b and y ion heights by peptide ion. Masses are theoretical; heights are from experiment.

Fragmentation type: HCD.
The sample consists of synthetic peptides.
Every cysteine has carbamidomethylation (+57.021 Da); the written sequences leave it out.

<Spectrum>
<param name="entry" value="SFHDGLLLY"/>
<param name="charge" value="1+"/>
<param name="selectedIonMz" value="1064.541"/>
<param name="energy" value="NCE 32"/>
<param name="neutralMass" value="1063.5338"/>
<mass_to_charge>883.467 830.441 770.383 657.299 544.215 487.194 372.167 295.165 182.081</mass_to_charge>
<intensity>155 85 587 999 669 346 338 14 10</intensity>
<assignment>"b8" "y7" "b7" "b6" "b5" "b4" "b3" "y2" "y1"</assignment>
</Spectrum>

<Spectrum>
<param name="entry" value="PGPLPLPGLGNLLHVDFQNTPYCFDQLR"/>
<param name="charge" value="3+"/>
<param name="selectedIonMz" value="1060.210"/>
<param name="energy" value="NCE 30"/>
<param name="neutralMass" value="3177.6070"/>
<mass_to_charge>1407.705 1313.594 1302.637 1098.504 738.440 721.330 688.906 575.355 416.262 365.218 252.134 175.119 155.081</mass_to_charge>
<intensity>999 331 706 592 253 231 351 363 386 831 680 443 606</intensity>
<assignment>"y24²⁺" "y10" "y22²⁺" "y8" "b15²⁺" "y11²⁺" "b14²⁺" "b6" "y3" "b4" "b3" "y1" "b2"</assignment>
</Spectrum>

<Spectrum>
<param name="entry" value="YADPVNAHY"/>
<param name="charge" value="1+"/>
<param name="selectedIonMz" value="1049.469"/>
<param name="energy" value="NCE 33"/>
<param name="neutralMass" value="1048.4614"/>
<mass_to_charge>886.405 868.395 815.368 731.336 700.341 660.299 603.289 546.256 504.220 447.187 390.177 350.135 319.140 235.108</mass_to_charge>
<intensity>80 249 86 322 999 128 56 85 344 53 226 201 893 22</intensity>
<assignment>"y8" "b8" "y7" "b7" "y6" "b6" "y5" "b5" "y4" "b4" "y3" "b3" "y2" "b2"</assignment>
</Spectrum>

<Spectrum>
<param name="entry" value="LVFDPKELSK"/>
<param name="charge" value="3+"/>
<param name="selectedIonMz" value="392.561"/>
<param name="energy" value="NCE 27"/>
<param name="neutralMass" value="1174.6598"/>
<mass_to_charge>963.515 829.445 816.446 701.419 604.366 531.795 482.261 476.271 475.255 408.727 360.228 351.213 347.229 302.687 234.145 213.160 147.113</mass_to_charge>
<intensity>12 3 41 170 92 104 195 93 35 33 13 999 30 6 32 180 36</intensity>
<assignment>"y8" "b7" "y7" "y6" "y5" "y9²⁺" "y8²⁺" "y4" "b4" "y7²⁺" "b3" "y6²⁺" "y3" "y5²⁺" "y2" "b2" "y1"</assignment>
</Spectrum>

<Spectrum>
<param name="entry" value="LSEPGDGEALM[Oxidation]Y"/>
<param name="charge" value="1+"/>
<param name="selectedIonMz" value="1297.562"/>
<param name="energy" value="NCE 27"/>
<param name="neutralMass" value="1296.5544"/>
<mass_to_charge>1116.488 1097.446 969.452 968.403 871.350 856.368 814.329 785.331 699.302 599.267 513.238 442.201 329.117</mass_to_charge>
<intensity>142 75 170 999 30 178 12 107 62 14 28 43 82</intensity>
<assignment>"b11" "y10" "b10" "y9" "y8" "b9" "y7" "b8" "y6" "b6" "y4" "y3" "y2"</assignment>
</Spectrum>

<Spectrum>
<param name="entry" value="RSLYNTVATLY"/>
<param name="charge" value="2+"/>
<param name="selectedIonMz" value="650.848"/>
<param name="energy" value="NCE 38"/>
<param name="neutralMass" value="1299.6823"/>
<mass_to_charge>1119.616 1006.532 905.484 834.447 735.378 634.331 520.288 503.769 417.727 368.193 357.224 317.669 295.165 244.140 182.081</mass_to_charge>
<intensity>43 359 425 407 999 360 179 23 22 250 77 34 198 22 299</intensity>
<assignment>"b10" "b9" "b8" "b7" "b6" "b5" "b4" "b9²⁺" "b7²⁺" "b6²⁺" "b3" "b5²⁺" "y2" "b2" "y1"</assignment>
</Spectrum>

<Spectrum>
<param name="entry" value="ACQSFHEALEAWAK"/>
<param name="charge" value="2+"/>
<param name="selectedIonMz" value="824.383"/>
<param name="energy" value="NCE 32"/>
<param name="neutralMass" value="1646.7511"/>
<mass_to_charge>1501.653 1430.616 1416.691 1288.632 1244.536 1201.600 1173.499 1054.532 1044.457 931.373 917.473 860.336 788.864 788.430 751.330 731.293 717.393 715.812 708.849 644.820 622.772 604.309 601.304 594.234 587.253 527.769 522.732 475.266 466.190 447.166 404.229 360.134 232.075 218.150 147.113</mass_to_charge>
<intensity>98 117 76 225 671 182 485 513 317 441 386 439 194 297 51 241 151 45 120 90 66 222 74 38 166 190 56 445 57 151 497 191 577 999 685</intensity>
<assignment>"b13" "b12" "y12" "y11" "b11" "y10" "b10" "y9" "b9" "b8" "y8" "b7" "y13²⁺" "y7" "b13²⁺" "b6" "y6" "b12²⁺" "y12²⁺" "y11²⁺" "b11²⁺" "y5" "y10²⁺" "b5" "b10²⁺" "y9²⁺" "b9²⁺" "y4" "b8²⁺" "b4" "y3" "b3" "b2" "y2" "y1"</assignment>
</Spectrum>

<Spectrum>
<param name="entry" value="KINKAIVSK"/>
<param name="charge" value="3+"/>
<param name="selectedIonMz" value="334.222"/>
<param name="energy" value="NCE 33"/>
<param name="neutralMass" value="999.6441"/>
<mass_to_charge>759.472 645.429 555.361 517.334 484.324 446.297 380.240 356.229 333.213 242.186 234.145 147.113</mass_to_charge>
<intensity>69 48 27 128 63 157 26 114 461 41 999 568</intensity>
<assignment>"y7" "y6" "b5" "y5" "b4" "y4" "y7²⁺" "b3" "y3" "b2" "y2" "y1"</assignment>
</Spectrum>

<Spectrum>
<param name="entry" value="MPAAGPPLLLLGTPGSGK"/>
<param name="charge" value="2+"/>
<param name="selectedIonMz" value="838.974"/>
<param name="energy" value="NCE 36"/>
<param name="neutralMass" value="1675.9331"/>
<mass_to_charge>1448.847 1377.810 1306.773 1249.751 1232.707 1152.699 1055.646 961.554 942.562 848.470 829.478 773.454 735.386 716.394 625.379 603.310 576.853 546.288 525.249 445.241 428.196 371.175 348.188 300.138 291.166 229.101 204.134 147.113</mass_to_charge>
<intensity>21 43 109 184 8 143 35 37 98 60 166 17 52 213 259 252 30 134 27 999 59 82 85 527 129 164 103 46</intensity>
<assignment>"y16" "y15" "y14" "y13" "b13" "y12" "y11" "b10" "y10" "b9" "y9" "y17²⁺" "b8" "y8" "y13²⁺" "y7" "y12²⁺" "y6" "b6" "y5" "b5" "b4" "y4" "b3" "y3" "b2" "y2" "y1"</assignment>
</Spectrum>